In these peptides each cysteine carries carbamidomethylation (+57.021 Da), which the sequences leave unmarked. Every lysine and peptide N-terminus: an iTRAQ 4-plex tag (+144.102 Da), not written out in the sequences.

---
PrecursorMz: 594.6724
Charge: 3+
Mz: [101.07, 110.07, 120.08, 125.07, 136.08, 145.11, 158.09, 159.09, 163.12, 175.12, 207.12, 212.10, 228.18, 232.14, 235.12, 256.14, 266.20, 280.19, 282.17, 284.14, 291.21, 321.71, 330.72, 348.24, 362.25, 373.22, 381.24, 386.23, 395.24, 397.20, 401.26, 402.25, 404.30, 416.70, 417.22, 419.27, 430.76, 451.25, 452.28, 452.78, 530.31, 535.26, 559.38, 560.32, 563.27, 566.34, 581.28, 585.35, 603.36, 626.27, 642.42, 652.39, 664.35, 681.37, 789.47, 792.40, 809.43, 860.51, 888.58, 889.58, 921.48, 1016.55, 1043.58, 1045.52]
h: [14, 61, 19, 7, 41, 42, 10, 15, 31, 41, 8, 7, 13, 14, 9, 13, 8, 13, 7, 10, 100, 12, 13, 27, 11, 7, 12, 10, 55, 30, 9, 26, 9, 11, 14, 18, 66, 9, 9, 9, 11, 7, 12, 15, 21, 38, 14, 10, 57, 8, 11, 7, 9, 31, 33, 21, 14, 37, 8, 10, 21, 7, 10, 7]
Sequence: KAATEALQDFQK (confidence 99%)
Mods: only the fixed ones
Calculated mass: 1781.0049 Da
Precursor error: -5.3 ppm
Intensity explained: 47%
Backbone bonds with an ion: 9 of 11
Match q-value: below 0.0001
Precursor neutral mass: 1780.995 Da
Residues the ladder does not order: K1-A3
Fragment matches: y(1) at 291.21, y(2) at 419.27, y(3) at 566.34, y(4) at 681.37, y(5) at 809.43, b(3) at 559.38, b(3)^2 at 280.19, b(4)^2 at 330.72, b(5) at 789.47, b(5)^2 at 395.24, b(6) at 860.51, b(6)^2 at 430.76, y(2)-H2O at 401.26, y(2)-NH3 at 402.25, y(5)-NH3 at 792.40, b(4)-H2O at 642.42, b(4)-H2O^2 at 321.71, b(5)-H2O^2 at 386.23, imm Q at 101.07, imm F at 120.08, tag ion at 145.11

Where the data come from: Material from Mus musculus was analysed. Conditions of this sample: material: sperm; itraq mix: Cmtm4 knockout and wild type. Proteins were cut into peptides with trypsin. These spectra were measured on Q Exactive.